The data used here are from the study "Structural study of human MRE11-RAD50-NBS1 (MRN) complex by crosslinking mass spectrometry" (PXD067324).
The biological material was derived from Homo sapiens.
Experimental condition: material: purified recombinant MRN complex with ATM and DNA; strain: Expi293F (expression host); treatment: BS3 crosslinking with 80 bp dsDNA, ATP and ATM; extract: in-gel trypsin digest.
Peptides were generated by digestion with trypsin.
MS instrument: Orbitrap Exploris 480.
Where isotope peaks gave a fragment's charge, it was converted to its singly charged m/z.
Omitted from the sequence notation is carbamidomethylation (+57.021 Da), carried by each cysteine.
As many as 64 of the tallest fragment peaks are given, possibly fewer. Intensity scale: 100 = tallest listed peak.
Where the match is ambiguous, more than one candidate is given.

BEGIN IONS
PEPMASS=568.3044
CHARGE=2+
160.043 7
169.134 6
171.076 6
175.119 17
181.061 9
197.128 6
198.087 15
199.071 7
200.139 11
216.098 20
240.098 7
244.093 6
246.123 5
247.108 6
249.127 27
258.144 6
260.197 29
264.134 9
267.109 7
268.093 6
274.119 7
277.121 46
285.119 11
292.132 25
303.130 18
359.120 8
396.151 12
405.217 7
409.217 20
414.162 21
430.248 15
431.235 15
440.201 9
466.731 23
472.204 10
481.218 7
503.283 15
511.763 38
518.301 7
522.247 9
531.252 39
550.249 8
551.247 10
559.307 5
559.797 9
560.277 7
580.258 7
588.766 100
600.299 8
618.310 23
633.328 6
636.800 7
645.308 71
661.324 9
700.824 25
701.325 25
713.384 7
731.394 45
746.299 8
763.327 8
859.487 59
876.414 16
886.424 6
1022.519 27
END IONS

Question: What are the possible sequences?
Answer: IM[Dioxidation]KLDNEIK [90%]

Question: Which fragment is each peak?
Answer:
260.197  y2+
503.283  y4+
618.310  y5+
731.394  y6+
859.487  y7+
430.248  y7++
1022.519  y8+
511.763  y8++
277.121  b2+
405.217  b3+
518.301  b4+
633.328  b5+
876.414  b7+
600.299  y5-H2O+
713.384  y6-H2O+
249.127  a2+
559.797  p-NH3++
359.120  internal-DNE
472.204  internal-LDNE

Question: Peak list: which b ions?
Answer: b2, b3, b4, b5 and b7.

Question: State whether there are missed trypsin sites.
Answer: 1: after K3.

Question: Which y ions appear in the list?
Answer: y2, y4, y5, y6, y7 and y8.

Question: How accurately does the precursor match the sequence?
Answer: The theoretical m/z is 568.3050, which gives an error of -1.1 ppm.